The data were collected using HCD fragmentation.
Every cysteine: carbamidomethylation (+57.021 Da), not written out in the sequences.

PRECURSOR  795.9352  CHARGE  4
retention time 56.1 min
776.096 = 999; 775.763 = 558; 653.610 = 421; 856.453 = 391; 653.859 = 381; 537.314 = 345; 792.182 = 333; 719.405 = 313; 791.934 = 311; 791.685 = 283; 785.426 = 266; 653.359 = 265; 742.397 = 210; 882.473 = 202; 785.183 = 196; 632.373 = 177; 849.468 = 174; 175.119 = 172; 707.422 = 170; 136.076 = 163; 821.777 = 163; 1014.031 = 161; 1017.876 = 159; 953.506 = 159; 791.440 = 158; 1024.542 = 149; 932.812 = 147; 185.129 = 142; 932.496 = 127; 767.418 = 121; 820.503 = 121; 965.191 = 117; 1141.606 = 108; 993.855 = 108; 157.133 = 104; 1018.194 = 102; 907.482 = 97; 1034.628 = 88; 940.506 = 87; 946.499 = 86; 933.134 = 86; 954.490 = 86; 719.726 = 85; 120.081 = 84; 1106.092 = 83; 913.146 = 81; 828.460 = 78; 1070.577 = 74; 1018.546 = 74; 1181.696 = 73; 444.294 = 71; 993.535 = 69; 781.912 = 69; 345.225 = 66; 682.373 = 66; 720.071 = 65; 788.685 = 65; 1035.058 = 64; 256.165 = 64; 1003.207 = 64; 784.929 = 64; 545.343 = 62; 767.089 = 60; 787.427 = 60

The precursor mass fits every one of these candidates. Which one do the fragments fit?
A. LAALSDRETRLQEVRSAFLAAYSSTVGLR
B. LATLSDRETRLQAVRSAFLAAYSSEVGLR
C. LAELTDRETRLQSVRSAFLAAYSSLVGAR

Answer: A

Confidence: firm
Fragment annotation:
120.081 imm F
136.076 imm Y
157.133 a2
175.119 y1
185.129 b2
256.165 b3
345.225 y3
444.294 y4
545.343 y5
632.373 y6
719.405 y7
719.726 b19^3
742.397 b13^2
767.089 b21^3
767.418 b21^3 13C
775.763 y21^3
776.096 y21^3 13C
791.685 parent-17^4
791.934 b14^2
828.460 a8
849.468 y16^2
856.453 b8
882.473 y8
913.146 b25^3
940.506 b17-17^2
953.506 y9
1014.031 b18-17^2
1024.542 y10
1070.577 b19-17^2
1106.092 b20-17^2
1141.606 b21-17^2